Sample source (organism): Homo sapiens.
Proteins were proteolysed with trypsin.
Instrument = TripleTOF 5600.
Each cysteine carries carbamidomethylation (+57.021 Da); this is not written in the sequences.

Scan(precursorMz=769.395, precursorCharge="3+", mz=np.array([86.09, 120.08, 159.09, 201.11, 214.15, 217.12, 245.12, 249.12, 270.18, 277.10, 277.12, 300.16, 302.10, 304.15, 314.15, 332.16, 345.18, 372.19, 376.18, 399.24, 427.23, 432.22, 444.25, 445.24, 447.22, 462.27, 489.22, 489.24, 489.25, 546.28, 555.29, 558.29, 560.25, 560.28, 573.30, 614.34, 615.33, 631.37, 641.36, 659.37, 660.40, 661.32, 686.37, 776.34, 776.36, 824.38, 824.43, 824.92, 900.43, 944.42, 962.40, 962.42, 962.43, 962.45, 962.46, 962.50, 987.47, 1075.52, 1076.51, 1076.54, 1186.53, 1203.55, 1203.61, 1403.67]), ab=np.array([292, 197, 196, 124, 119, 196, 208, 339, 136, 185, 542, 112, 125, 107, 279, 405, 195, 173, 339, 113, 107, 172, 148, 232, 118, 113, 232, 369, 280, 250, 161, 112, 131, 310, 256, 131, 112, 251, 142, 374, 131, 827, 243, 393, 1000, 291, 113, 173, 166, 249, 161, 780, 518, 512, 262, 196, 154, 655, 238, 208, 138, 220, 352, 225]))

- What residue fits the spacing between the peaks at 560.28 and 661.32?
  The spacing of 101.04 matches threonine (T), whose residue mass is 101.05.

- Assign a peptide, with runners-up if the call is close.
  FEVLGIPFSLQLWDTAGQER (confidence 0.99)

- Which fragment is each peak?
  F immonium 120.08
y4^2+ 245.12
a2 249.12
b2 277.12
y3 432.22
int. IPFS 445.24
y4 489.24
b5 546.28
y5 560.28
int. PFSLQ 573.30
b6-18 641.36
b6 659.37
y6 661.32
y7 776.36
y8-18 944.42
y8 962.43
y9 1075.52
y10-17 1186.53
y12 1403.67